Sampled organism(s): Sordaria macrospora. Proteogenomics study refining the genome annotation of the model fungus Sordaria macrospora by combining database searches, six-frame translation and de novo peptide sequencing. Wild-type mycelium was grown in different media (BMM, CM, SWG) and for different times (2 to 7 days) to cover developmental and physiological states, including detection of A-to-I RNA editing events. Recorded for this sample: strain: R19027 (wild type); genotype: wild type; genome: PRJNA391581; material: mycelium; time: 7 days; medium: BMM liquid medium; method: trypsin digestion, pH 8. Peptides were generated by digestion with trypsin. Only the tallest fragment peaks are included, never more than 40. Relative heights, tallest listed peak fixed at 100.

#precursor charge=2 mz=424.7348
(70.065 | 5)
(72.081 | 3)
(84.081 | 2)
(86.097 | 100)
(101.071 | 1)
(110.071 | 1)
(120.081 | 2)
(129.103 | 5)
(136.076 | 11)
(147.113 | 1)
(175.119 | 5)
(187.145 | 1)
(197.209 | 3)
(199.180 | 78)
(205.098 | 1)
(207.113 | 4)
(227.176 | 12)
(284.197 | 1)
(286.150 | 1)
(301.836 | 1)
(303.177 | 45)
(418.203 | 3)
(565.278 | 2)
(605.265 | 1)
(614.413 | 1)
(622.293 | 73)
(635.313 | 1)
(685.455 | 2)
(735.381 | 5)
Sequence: LIGFDQR (0.99)
Calculated monoisotopic mass: 847.4552 Da
Error: -0.2 ppm
Share of listed intensity explained: 89%
Protein's organism: Sordaria macrospora
Precursor neutral mass: 847.455 Da
What each peak is:
175.119 → y1
303.177 → y2
418.203 → y3
565.278 → y4
622.293 → y5
735.381 → y6
227.176 → b2
284.197 → b3
286.150 → y2-NH3
605.265 → y5-NH3
199.180 → a2
205.098 → int. GF
86.097 → imm. L/I
101.071 → imm. Q
120.081 → imm. F